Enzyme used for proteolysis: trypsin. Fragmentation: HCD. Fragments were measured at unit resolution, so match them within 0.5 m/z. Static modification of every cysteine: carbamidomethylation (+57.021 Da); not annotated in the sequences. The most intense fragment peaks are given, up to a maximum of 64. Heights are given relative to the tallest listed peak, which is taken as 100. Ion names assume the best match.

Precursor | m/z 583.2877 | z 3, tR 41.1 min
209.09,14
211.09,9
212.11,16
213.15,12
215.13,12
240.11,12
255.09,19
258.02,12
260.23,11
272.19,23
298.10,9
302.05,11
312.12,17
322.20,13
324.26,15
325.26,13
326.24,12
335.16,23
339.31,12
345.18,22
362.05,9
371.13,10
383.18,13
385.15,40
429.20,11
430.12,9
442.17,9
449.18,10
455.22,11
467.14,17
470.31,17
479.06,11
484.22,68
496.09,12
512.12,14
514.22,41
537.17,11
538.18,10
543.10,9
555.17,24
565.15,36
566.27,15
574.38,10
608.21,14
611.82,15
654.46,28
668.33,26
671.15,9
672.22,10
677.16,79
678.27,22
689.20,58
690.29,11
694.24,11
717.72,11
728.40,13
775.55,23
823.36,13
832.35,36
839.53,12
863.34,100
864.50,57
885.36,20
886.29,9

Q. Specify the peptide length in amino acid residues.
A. Peptide length = 14 residues.

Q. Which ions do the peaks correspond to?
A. 385.15: y3 +LPR, 514.22: y4 +E, 677.16: y5 +Y, 863.34: y6 +W, 689.20: b6, 345.18: b6++, 885.36: b8 +PV, 255.09: y2-NH3, 543.10: b5-H2O, 672.22: b6-NH3, 272.19: y2 or b5-H2O++, 678.27: y5 isotope, 690.29: b6 isotope, 864.50: y6 isotope, 886.29: b8 isotope

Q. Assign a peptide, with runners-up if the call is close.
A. MKGDEQPVWYELPR, confident

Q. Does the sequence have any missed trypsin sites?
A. Missed cleavages: 1; C-terminal to K2.

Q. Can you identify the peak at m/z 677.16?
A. The peak at m/z 677.16 is y5: the last 5 residues (YELPR), charge 1+.

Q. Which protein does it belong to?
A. Nitric oxide synthase oxygenase (nos, O34453), residues 176 to 189.

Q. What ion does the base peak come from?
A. m/z 863.34 is identified as y6, representing the last 6 residues (WYELPR), charge 1+.